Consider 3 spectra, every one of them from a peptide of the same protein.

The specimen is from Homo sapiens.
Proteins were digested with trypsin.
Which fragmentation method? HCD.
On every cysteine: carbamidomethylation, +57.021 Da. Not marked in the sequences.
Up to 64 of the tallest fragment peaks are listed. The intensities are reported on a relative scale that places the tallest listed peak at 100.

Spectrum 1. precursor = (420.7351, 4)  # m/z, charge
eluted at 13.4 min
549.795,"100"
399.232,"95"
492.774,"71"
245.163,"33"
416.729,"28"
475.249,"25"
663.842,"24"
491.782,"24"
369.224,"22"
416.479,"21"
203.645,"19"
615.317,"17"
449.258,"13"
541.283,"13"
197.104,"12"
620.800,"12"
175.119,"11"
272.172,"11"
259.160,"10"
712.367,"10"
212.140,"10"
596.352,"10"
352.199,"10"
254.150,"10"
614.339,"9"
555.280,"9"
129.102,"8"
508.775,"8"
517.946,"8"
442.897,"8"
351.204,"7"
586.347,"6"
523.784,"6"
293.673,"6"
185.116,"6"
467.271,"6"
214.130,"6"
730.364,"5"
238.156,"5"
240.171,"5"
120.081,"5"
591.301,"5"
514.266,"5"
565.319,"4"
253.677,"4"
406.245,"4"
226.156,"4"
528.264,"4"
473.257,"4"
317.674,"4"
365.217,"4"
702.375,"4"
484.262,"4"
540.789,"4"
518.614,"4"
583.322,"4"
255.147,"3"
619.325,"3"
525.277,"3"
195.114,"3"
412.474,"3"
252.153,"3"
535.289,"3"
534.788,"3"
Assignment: KKPPMNSMR[+14.0157]GGLPPR (prob. 99%)
Annotated peaks: 129.102 (b2 2+), 175.119 (y1), 185.116 (y3 2+), 195.114 (int PP), 226.156 (b4 2+), 240.171 (b2-NH3), 255.147 (y2-NH3), 272.172 (y2), 352.199 (y3-NH3), 365.217 (int GLPP), 369.224 (y3), 416.479 (parent-NH3 4+), 416.729 (parent-NH3 4+ 13C), 442.897 (y12 3+), 449.258 (y8 2+), 475.249 (y13 3+), 484.262 (y9-NH3 2+), 492.774 (y9 2+), 517.946 (y14 3+), 540.789 (y10-H2O 2+), 541.283 (y10-NH3 2+), 549.795 (y10 2+), 565.319 (b5-NH3), 591.301 (b11-NH3 2+), 596.352 (y6), 615.317 (y11 2+), 663.842 (y12 2+), 712.367 (y13 2+)

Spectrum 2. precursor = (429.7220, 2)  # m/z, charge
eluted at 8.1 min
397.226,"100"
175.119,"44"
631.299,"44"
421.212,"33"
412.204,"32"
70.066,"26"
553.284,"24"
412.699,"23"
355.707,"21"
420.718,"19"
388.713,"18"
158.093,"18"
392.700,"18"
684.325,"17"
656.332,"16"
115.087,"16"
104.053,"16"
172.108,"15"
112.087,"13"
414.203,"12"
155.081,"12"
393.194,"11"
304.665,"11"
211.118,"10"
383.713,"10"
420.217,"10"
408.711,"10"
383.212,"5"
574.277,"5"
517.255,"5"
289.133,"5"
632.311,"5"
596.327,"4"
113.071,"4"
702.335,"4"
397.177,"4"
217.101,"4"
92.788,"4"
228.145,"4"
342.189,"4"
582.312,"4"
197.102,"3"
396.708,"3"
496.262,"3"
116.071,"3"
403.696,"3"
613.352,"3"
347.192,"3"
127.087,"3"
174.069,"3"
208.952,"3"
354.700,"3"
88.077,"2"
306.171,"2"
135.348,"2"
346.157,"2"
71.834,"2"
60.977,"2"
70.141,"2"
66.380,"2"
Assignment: GR[+14.0157]GGPGGMR (prob. 99%)
Annotated peaks: 70.066 (imm P), 104.053 (imm M), 112.087 (imm R-NH3), 127.087 (int GP-CO), 155.081 (int GP), 158.093 (y1-NH3), 175.119 (y1), 211.118 (b2-NH3), 228.145 (b2), 289.133 (y2-NH3), 342.189 (b4), 346.157 (y3-NH3), 392.700 (y8-NH3 2+), 420.718 (parent-H2O 2+), 421.212 (parent-NH3 2+), 496.262 (b6), 517.255 (y5), 553.284 (b7), 574.277 (y6), 631.299 (y7), 656.332 (a8), 684.325 (b8)

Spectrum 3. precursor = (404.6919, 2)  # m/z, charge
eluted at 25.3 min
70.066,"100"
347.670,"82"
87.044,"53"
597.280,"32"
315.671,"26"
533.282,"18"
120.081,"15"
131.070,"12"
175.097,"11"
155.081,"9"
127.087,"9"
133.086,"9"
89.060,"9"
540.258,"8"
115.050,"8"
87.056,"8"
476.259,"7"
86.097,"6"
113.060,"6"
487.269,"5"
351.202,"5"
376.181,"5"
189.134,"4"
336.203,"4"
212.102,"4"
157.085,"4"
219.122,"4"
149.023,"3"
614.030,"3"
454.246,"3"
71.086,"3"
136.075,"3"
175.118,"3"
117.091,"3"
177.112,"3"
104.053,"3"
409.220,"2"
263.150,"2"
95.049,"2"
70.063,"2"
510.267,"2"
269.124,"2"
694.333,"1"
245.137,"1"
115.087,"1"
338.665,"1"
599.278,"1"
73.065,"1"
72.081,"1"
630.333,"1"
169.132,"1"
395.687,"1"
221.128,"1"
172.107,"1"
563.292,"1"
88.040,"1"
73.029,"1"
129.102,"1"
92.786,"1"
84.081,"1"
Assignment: GGPGGM[+15.9949]FR[+14.0157] (prob. 99%)
Annotated peaks: 70.066 (imm P), 87.056 (a2), 104.053 (imm M), 115.050 (b2), 120.081 (imm F), 127.087 (int GP-CO), 155.081 (int GP), 172.107 (y1-NH3), 189.134 (y1), 212.102 (b3), 269.124 (b4), 315.671 (y6-CH4SO 2+), 336.203 (y2), 347.670 (y6 2+), 376.181 (y7 2+), 395.687 (parent-H2O 2+), 476.259 (y4-CH4SO), 533.282 (y5-CH4SO), 540.258 (y4), 597.280 (y5), 630.333 (y6-CH4SO), 694.333 (y6)

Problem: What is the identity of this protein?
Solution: RNA-binding protein EWS (EWSR1, Q01844).

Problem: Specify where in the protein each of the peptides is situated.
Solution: KKPPMNSMRGGLPPR (447-461), GRGGPGGMR (564-572), GGPGGMFR (582-589).

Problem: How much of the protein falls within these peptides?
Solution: Covered: 32 of 656 residues = 5%.